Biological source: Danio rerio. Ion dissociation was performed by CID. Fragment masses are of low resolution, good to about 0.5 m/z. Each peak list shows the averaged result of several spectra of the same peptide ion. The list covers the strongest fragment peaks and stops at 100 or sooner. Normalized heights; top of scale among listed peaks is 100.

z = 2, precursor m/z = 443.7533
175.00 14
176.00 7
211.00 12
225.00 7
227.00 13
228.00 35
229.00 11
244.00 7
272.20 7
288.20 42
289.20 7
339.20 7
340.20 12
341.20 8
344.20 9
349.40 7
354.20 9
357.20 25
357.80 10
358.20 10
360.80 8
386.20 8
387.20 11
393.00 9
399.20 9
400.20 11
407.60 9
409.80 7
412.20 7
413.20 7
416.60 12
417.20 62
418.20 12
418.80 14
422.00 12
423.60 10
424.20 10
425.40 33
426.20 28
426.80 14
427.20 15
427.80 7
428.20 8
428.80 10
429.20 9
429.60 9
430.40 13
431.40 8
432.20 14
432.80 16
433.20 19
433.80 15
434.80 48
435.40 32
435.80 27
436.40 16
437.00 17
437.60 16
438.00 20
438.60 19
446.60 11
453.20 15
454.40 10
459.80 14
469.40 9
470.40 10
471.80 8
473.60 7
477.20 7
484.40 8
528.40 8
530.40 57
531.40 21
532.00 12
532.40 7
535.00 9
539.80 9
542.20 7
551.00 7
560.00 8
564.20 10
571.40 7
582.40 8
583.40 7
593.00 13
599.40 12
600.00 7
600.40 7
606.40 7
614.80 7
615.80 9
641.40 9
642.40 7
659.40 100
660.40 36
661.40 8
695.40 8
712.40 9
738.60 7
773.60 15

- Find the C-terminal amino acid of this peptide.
  R, that is, arginine.

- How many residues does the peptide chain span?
  The peptide is 7 residues long.

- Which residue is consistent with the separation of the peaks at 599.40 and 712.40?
  A residue mass of 113.08, that of leucine or isoleucine (L/I), matches the observed gap of 113.00.

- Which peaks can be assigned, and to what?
  y1 (175.00), y2 (288.20), y3 (417.20), y4 (530.40), y5 (659.40), y6 (773.60), b2 (228.00), b3 (357.20), b4 (470.40), b5 (599.40), b6 (712.40), b3-H2O (339.20), b3-NH3 (340.20), b5-NH3 (582.40), b6-NH3 (695.40), prec-H2O^2 (434.80), y3 13C (418.20), y4 13C (531.40), y5 13C (660.40)

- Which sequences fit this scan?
  LNELEIR
Est. probability: 0.99
Other candidates: none close

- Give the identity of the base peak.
  Peak m/z 659.40 -> y5: the last 5 residues (ELEIR), charge 1+.

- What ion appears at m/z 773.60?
  The ion y6 gives the peak at m/z 773.60; it corresponds to the last 6 residues (NELEIR), charge 1+.